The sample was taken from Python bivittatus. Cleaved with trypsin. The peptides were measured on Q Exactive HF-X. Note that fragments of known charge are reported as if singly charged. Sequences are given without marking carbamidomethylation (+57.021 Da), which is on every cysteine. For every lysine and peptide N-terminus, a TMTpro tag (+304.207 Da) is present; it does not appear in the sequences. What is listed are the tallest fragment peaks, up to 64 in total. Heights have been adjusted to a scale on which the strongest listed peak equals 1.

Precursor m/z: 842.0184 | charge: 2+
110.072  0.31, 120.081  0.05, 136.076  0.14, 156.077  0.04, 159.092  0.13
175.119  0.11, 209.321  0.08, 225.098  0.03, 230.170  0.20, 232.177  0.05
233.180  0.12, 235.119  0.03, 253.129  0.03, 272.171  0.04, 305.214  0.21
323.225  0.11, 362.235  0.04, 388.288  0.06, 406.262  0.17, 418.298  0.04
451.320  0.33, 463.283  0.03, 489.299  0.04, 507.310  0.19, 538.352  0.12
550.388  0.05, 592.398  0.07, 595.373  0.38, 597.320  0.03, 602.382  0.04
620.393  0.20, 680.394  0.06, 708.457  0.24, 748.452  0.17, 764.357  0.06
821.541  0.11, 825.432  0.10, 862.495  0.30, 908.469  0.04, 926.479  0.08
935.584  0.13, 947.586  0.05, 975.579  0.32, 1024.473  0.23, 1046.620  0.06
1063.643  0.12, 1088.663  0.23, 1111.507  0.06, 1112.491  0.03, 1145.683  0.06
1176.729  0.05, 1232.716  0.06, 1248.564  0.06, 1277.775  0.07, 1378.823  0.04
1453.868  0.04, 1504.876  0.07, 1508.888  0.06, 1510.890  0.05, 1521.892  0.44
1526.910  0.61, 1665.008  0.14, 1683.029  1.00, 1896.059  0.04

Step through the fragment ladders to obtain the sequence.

The precursor at m/z 842.0184, charge 2+, has a neutral mass of 1682.022 Da.

Start at 19.018 (water plus a proton) and follow the y series from the C-terminus:
y1 451.320: +432.302 = K(+304.21)
y2 538.352: +87.032 = S
y3 595.373: +57.021 = G
y4 708.457: +113.084 = L/I
y5 821.541: +113.084 = L/I
y6 935.584: +114.043 = N
y7 1063.643: +128.059 = Q
y8 1176.729: +113.086 = L/I
y9 1277.775: +101.046 = T
Last y ion to MH+: 405.25 = T with the terminal +304.21

From the N-terminus, the b series, with one proton (1.007) as its origin:
b1 406.262: +405.255 = T with the terminal +304.21
b2 507.310: +101.048 = T
b3 620.393: +113.083 = L/I
b4 748.452: +128.059 = Q
b5 862.495: +114.043 = N
b6 975.579: +113.084 = L/I
b7 1088.663: +113.084 = L/I
b8 1145.683: +57.020 = G
b9 1232.716: +87.033 = S
Remaining mass between the last b ion and MH+ - H2O: 432.30 = K(+304.21)

The assignment is TTIQNLLGSK, and calculation gives its mass as 1682.022 Da. Note that the steps do not separate L from I.

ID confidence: 0.99
Marked peaks: cleaved tag 305.214 | b1 406.262 | y1 451.320 | b2-H2O 489.299 | b2 507.310 | y2 538.352 | a3 592.398 | y3 595.373 | b3-H2O 602.382 | b3 620.393 | y4 708.457 | b4 748.452 | y5 821.541 | b5 862.495 | y6 935.584 | a6 947.586 | b6 975.579 | y7-NH3 1046.620 | y7 1063.643 | b7 1088.663 | b8 1145.683 | y8 1176.729 | b9 1232.716 | y9 1277.775 | prec 1683.029